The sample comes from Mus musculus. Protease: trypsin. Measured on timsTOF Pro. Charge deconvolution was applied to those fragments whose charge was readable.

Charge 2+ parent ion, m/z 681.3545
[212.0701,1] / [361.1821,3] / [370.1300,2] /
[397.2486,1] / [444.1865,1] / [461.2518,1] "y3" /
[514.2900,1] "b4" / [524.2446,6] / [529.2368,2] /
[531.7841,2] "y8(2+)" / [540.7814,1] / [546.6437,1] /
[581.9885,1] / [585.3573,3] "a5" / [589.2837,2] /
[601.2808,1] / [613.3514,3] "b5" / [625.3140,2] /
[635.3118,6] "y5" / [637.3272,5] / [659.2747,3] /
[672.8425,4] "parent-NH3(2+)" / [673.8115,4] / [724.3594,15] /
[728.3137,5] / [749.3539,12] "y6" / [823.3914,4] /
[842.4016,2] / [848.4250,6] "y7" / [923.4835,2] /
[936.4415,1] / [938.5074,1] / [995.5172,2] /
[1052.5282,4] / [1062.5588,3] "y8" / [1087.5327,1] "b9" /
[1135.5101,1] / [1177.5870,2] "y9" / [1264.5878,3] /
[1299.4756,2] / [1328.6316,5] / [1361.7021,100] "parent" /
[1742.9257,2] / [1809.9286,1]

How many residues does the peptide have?
The peptide has 11 residues.

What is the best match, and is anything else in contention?
LADK[+86.0368]VNSSWQK, probability 90%

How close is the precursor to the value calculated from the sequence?
Against the calculated m/z of 681.3566, the error is -3.1 ppm.

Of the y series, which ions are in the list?
y3, y5, y6, y7, y8 and y9.

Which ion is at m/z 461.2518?
The peak at m/z 461.2518 is assigned to y3, which represents the last 3 residues (WQK), charge 1+.